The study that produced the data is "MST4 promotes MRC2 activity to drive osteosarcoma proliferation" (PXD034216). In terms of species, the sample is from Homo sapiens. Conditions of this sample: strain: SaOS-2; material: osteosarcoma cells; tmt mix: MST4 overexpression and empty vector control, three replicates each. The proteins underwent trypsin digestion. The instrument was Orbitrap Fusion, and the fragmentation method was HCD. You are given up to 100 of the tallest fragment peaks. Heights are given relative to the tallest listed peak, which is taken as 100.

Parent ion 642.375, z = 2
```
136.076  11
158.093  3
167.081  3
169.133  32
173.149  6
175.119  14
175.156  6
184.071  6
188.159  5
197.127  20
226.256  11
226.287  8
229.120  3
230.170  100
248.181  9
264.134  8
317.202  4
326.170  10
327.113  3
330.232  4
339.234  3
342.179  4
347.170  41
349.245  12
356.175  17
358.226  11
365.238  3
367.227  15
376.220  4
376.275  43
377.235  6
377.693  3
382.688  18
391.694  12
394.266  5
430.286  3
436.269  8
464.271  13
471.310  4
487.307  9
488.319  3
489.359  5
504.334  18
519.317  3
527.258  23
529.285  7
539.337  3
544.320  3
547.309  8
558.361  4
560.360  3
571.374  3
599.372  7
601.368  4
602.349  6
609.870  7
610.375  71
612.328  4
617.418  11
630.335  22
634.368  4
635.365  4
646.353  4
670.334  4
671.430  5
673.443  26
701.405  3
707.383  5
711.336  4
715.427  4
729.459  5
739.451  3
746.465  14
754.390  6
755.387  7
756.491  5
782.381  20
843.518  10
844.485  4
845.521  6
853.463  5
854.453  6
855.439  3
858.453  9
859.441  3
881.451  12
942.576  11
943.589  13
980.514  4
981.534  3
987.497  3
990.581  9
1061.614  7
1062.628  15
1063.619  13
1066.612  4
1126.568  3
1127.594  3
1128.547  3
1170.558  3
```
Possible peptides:
#1 (tmt)-FSM(ox)PSLK(tmt): fairly confident, 90%
Modified residues: a TMT 6/10/11-plex tag on the N-terminus, oxidation on M3 and a TMT 6/10/11-plex tag on K7
Molecular formula: C53[13C]8H100N10[15N]2O15S
Protein match: Neuroblast differentiation-associated protein AHNAK (AHNAK, Q09666)
Taxon: Homo sapiens
Identified fragments: {"cleaved tag": 230.17, "a1": 349.25, "y1": 376.28, "b1": 377.24, "b2": 464.27, "y2": 489.36, "b3-CH4SO": 547.31, "precursor-CH4SO^2": 610.38, "y4": 673.44}